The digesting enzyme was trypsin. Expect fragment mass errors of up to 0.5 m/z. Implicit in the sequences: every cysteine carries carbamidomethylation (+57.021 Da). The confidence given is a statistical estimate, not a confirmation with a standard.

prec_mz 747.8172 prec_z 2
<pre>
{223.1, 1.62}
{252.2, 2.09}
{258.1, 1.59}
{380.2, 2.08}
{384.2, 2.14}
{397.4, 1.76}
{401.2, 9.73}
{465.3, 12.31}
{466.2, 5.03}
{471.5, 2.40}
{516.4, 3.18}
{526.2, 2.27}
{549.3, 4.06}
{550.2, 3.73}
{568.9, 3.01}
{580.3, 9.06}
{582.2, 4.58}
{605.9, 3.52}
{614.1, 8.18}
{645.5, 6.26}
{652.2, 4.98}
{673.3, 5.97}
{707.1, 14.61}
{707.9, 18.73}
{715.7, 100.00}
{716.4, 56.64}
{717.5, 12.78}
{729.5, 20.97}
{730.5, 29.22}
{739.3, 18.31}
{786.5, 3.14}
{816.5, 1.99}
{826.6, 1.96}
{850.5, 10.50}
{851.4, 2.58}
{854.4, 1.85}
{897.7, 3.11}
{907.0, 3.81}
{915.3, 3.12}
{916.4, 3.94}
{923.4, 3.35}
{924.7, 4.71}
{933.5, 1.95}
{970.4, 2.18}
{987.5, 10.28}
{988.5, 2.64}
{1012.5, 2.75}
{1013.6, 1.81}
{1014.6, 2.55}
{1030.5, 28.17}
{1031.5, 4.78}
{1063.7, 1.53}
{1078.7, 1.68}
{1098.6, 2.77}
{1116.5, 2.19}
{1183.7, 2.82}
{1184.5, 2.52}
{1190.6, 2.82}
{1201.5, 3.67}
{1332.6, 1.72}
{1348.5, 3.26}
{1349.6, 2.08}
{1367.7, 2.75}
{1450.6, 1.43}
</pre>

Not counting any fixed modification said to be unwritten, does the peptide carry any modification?
Yes. Present: oxidation on M12.

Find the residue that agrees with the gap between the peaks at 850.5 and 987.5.
They sit 137.0 apart, and that matches histidine (H) (residue mass 137.1).

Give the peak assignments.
{"465.3": "y4+", "580.3": "y5+", "850.5": "y8+", "987.5": "y9+", "380.2": "b3+", "645.5": "b5+", "915.3": "b8+", "1030.5": "b9+", "1201.5": "b11+", "1348.5": "b12+", "1098.6": "y10-NH3+", "549.3": "y10-H2O++", "614.1": "y11-H2O++", "1012.5": "b9-H2O+", "223.1": "a2+", "466.2": "y4+ isotope", "851.4": "y8+ isotope", "988.5": "y9+ isotope", "1031.5": "b9+ isotope", "1349.6": "b12+ isotope"}

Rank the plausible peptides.
SYEQHNGVDGNM(+15.99)K, near certain, 99%

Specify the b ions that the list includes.
b3, b5, b8, b9, b11 and b12.

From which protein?
Metastasis-associated protein MTA1 (MTA1, Q13330), residues 584 to 596.

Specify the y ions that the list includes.
y4, y5, y8 and y9.